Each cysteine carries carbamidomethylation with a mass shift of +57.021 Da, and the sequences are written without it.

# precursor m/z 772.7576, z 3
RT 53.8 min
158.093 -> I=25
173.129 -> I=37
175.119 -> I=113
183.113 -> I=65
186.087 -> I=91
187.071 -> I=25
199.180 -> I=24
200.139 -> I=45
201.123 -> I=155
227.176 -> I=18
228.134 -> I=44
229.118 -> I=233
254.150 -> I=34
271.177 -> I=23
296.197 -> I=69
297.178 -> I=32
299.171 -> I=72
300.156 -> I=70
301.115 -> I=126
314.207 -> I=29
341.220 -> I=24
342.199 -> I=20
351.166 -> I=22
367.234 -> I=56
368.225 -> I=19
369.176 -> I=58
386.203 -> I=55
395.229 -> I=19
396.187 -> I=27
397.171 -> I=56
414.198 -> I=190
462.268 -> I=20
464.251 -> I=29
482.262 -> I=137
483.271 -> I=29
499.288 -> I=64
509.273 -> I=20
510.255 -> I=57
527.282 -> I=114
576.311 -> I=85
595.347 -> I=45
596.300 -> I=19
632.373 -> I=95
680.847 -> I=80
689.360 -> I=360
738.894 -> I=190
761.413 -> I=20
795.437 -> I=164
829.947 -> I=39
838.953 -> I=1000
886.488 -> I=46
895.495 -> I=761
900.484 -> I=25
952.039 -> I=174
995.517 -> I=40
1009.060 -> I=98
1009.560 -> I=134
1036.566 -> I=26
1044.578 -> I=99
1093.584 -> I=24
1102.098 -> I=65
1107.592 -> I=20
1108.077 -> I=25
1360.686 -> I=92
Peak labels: 175.12: y1 +R; 462.27: y4 +SSL; 632.37: y6 +GL; 761.41: y7 +E; 995.52: y9 +SF; 576.31: y10^2 +R; 689.36: y12^2 +PE; 738.89: y13^2 +V; 795.44: y14^2 +L; 838.95: y15^2 +S; 895.50: y16^2 +I; 952.04: y17^2 +L; 1009.06: y18^2 +N; 1044.58: y19^2 +A; 1102.10: y20^2 +D; 229.12: b2 +LD; 300.16: b3 +A; 414.20: b4 +N; 527.28: b5 +L; 158.09: y1-NH3; 271.18: y2-NH3; 1360.69: y12-NH3; 680.85: y12-NH3^2; 829.95: y15-H2O^2; 886.49: y16-H2O^2; 1093.58: y20-NH3^2; 396.19: b4-H2O; 397.17: b4-NH3; 509.27: b5-H2O; 510.26: b5-NH3; 201.12: a2; 386.20: a4; 499.29: a5; 186.09: int(AN); 187.07: int(DA); 199.18: int(LI-CO); 200.14: int(NL-CO); 227.18: int(LI); 228.13: int(NL); 296.20: int(LIS-H2O); 299.17: int(ANL); 301.12: int(DAN); 314.21: int(LIS); 341.22: int(NLI); 1009.56: y18^2+i
Top hit: LDANLISLVPERSFEGLSSLR
ID confidence: confident
Other candidates: -
Mods: none
Precursor error: +1.1 ppm
Explained intensity: 88%

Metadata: Recorded for this sample: run type: standard. Fragmentation was done with HCD. Sample: chemically synthesised peptides.